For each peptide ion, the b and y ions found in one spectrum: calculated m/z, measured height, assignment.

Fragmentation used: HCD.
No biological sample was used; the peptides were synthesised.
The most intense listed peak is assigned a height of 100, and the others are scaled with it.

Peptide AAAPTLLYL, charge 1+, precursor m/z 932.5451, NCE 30
[214.119, 16] b3
[295.165, 28] y2
[412.219, 20] b5
[525.303, 100] b6
[638.387, 64] b7
[719.434, 51] y6
[801.451, 9] b8

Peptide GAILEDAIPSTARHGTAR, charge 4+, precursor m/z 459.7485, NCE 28
[129.066, 1] b2
[175.119, 2] y1
[242.150, 5] b3
[351.856, 21] y10^3
[355.234, 1] b4
[435.239, 4] y8^2
[478.755, 14] y9^2
[497.263, 1] b15^3
[527.281, 100] y10^2
[541.284, 2] y5
[583.823, 4] y11^2
[599.304, 1] b6
[619.342, 7] y12^2
[670.341, 4] b7
[676.855, 15] y13^2
[741.376, 8] y14^2
[797.918, 1] y15^2

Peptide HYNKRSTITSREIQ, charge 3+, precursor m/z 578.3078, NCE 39
[147.076, 29] y1
[260.160, 6] y2
[301.130, 31] b2
[350.188, 4] b5^2
[415.172, 2] b3
[444.228, 2] b7^2
[500.770, 4] b8^2
[545.304, 3] y4
[551.294, 2] b9^2
[594.810, 1] b10^2
[595.828, 9] y10^2
[632.336, 8] y5
[659.875, 9] y11^2
[672.860, 1] b11^2
[716.897, 52] y12^2
[733.384, 24] y6
[737.381, 2] b12^2
[798.429, 100] y13^2
[846.468, 8] y7
[947.516, 7] y8
[1034.548, 15] y9
[1190.649, 2] y10

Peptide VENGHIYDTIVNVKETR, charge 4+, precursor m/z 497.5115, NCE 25
[229.118, 19] b2
[269.124, 2] b5^2
[276.167, 7] y2
[316.690, 1] y5^2
[325.666, 2] b6^2
[373.711, 3] y6^2
[405.209, 3] y3
[423.246, 6] y7^2
[464.712, 1] b8^2
[479.788, 3] y8^2
[529.954, 11] y13^3
[530.311, 4] y9^2
[533.304, 6] y4
[537.242, 5] b5
[548.962, 8] y14^3
[586.976, 100] y15^3
[587.825, 11] y10^2
[629.990, 82] y16^3
[632.373, 2] y5
[650.326, 1] b6
[669.357, 18] y11^2
[725.899, 7] y12^2
[746.416, 6] y6
[845.484, 3] y7

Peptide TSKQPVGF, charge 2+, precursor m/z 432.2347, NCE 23
[166.086, 39] y1
[189.087, 27] b2
[223.108, 100] y2
[271.650, 8] b5^2
[317.182, 5] b3
[321.184, 8] b6^2
[322.176, 2] y3
[349.695, 5] b7^2
[381.711, 4] y7^2
[419.229, 15] y4
[445.241, 14] b4
[542.293, 5] b5
[547.287, 4] y5
[641.362, 33] b6
[675.382, 28] y6
[698.383, 10] b7
[762.414, 14] y7

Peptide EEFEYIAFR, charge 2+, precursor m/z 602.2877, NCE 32
[175.119, 16] y1
[259.092, 26] b2
[322.187, 15] y2
[393.224, 61] y3
[406.161, 4] b3
[506.309, 54] y4
[535.203, 2] b4
[669.372, 100] y5
[798.414, 50] y6
[945.483, 57] y7
[1074.526, 3] y8

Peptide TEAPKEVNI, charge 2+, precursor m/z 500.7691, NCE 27
[132.102, 16] y1
[231.098, 100] b2
[246.145, 11] y2
[302.135, 26] b3
[350.205, 4] y6^2
[378.200, 1] b7^2
[385.724, 4] y7^2
[435.222, 5] b8^2
[602.351, 6] y5
[656.325, 5] b6
[699.404, 59] y6
[755.393, 17] b7
[770.441, 73] y7
[869.436, 25] b8
[899.483, 3] y8

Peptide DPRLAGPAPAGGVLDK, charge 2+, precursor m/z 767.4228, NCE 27
[147.113, 1] y1
[262.140, 2] y2
[375.224, 1] y3
[636.857, 2] b14^2
[709.909, 100] y15^2
[756.425, 2] y8
[1272.706, 2] b14

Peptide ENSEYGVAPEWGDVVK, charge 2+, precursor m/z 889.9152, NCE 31
[147.113, 6] y1
[244.093, 16] b2
[246.181, 7] y2
[331.125, 12] b3
[345.250, 7] y3
[460.167, 7] b4
[460.277, 7] y4
[465.240, 2] y8^2
[500.759, 2] y9^2
[517.298, 19] y5
[623.231, 1] b5
[703.377, 32] y6
[779.321, 2] b7
[832.420, 5] y7
[929.473, 100] y8
[1000.510, 79] y9
[1099.578, 10] y10
[1156.600, 48] y11
[1319.663, 24] y12
[1448.706, 3] y13
[1535.738, 4] y14

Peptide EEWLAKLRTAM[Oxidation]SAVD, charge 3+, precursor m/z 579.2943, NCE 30
[134.045, 100] y1
[233.113, 44] y2
[259.092, 21] b2
[445.172, 23] b3
[558.256, 13] b4
[629.293, 13] b5
[673.350, 22] b11^2
[716.866, 50] b12^2
[739.395, 13] y13^2
[752.385, 47] b13^2
[801.919, 10] b14^2

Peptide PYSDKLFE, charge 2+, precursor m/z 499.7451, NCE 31
[148.060, 39] y1
[261.123, 49] b2
[295.129, 59] y2
[348.155, 12] b3
[463.182, 20] b4
[536.308, 13] y4
[651.335, 24] y5
[704.361, 27] b6
[738.367, 100] y6
[851.430, 7] b7
[901.430, 81] y7

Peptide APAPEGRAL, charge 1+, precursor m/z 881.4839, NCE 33
[169.097, 23] b2
[240.134, 9] b3
[359.240, 9] y3
[416.262, 100] y4
[466.230, 19] b5
[642.357, 48] y6
[679.352, 64] b7
[713.394, 28] y7
[750.389, 19] b8
[810.447, 9] y8

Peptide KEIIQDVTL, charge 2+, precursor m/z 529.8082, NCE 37
[132.102, 69] y1
[233.150, 100] y2
[258.145, 18] b2
[306.689, 5] b5^2
[371.229, 43] b3
[464.261, 4] b8^2
[484.313, 37] b4
[612.372, 16] b5
[727.398, 98] b6
[826.467, 14] b7
[927.515, 3] b8

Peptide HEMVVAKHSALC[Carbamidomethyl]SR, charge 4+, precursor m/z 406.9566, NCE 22
[211.594, 8] y3^2
[262.151, 23] y2
[267.109, 15] b2
[268.136, 15] y4^2
[311.497, 4] b8^3
[340.508, 19] b9^3
[343.847, 4] y9^3
[364.187, 19] b10^3
[376.870, 15] y10^3
[398.149, 35] b3
[401.882, 12] b11^3
[415.701, 23] y7^2
[422.182, 100] y3
[466.742, 19] b8^2
[479.748, 12] y8^2
[497.218, 65] b4
[510.258, 19] b9^2
[515.267, 85] y9^2
[535.266, 65] y4
[545.777, 85] b10^2
[564.801, 50] y10^2
[596.286, 8] b5
[602.319, 12] b11^2
[606.303, 8] y5
[614.335, 4] y11^2
[693.335, 8] y6
[830.394, 8] y7